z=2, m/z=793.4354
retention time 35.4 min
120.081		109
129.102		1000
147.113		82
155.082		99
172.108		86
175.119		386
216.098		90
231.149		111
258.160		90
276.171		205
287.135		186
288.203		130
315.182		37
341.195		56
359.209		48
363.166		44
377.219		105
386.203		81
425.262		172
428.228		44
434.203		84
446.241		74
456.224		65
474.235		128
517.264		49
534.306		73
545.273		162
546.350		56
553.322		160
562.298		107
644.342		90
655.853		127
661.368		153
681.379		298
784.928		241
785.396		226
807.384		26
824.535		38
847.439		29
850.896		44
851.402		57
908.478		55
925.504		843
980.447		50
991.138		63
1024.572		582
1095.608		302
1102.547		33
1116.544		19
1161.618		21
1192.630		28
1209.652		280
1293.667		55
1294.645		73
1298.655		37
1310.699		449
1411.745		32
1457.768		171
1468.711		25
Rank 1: KFTNAVMLQQHIR
Probability: 99%
Modified residues: none | Molecular formula: C70H116N22O18S | Calculated monoisotopic mass: 1584.8559 Da | Cleavages seen: 11 of 12 | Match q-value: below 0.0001 | Species: Mus musculus | Observed mass: 1584.856 Da | Stretches of unproven order: M7-L8
What each peak is: immonium F (120.081), y1 (175.119), int(TN) (216.098), b2-H2O (258.160), b2 (276.171), int(TNA) (287.135), y2 (288.203), b3-H2O (359.209), int(FTN) (363.166), b3 (377.219), int(TNAV) (386.203), y3 (425.262), int(FTNA) (434.203), b4-NH3 (474.235), a5 (534.306), b5-NH3 (545.273), y4 (553.322), b5 (562.298), b6-NH3 (644.342), y11++ (655.853), b6 (661.368), y5 (681.379), parent-NH3++ (784.928), y7-NH3 (908.478), y7 (925.504), y8 (1024.572), y9 (1095.608), b10 (1161.618), y10-NH3 (1192.630), y10 (1209.652), y11-NH3 (1293.667), y11 (1310.699), b12 (1411.745), y12 (1457.768)

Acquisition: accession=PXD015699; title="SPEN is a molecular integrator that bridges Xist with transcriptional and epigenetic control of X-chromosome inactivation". Sample source (organism): Mus musculus. Experimental condition: material: nuclear extract; extract: GFP-trap immunoprecipitate. Protein cleavage by trypsin. Fragmentation by HCD; spectra measured on Q Exactive HF-X.